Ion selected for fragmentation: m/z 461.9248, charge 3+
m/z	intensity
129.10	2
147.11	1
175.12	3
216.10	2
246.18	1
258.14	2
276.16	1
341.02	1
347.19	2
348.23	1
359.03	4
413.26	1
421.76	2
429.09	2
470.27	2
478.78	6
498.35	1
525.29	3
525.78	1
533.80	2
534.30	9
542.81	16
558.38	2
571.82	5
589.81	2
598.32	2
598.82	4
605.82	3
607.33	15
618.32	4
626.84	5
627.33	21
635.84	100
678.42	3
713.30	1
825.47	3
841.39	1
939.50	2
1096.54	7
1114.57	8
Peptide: LGEQNFHKVRR - 99%
PTMs: none
Molecular formula: C60H98N22O16
Monoisotopic mass: 1382.7531 Da
Precursor error: -0.4 ppm
Share of listed intensity explained: 74%
Backbone bonds with an ion: 8 of 10
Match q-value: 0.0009
Protein's organism: Mus musculus
Precursor neutral mass: 1382.753 Da
Residues whose order the peaks leave open: K8-R10
Fragment matches:
129.10	2	?
147.11	1	?
175.12	3	y1
216.10	2	?
246.18	1	?
258.14	2	?
276.16	1	?
341.02	1	?
347.19	2	?
348.23	1	y5++
359.03	4	?
413.26	1	?
421.76	2	y6++
429.09	2	?
470.27	2	y7-NH3++
478.78	6	y7++
498.35	1	?
525.29	3	?
525.78	1	?
533.80	2	?
534.30	9	y8-NH3++
542.81	16	y8++
558.38	2	y4
571.82	5	?
589.81	2	?
598.32	2	?
598.82	4	y9-NH3++
605.82	3	?
607.33	15	y9++
618.32	4	?
626.84	5	y10-H2O++
627.33	21	y10-NH3++
635.84	100	y10++
678.42	3	y5-NH3
713.30	1	?
825.47	3	?
841.39	1	?
939.50	2	?
1096.54	7	?
1114.57	8	?

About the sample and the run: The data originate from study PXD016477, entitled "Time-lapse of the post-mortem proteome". Derived from Mus musculus. Sample details: strain: CBB6F1; material: mandible (dentary); genotype: wild type; treatment: post-mortem at 21 °C; time: 24 h post-mortem. The sample was digested using trypsin. MS/MS acquired on Q Exactive.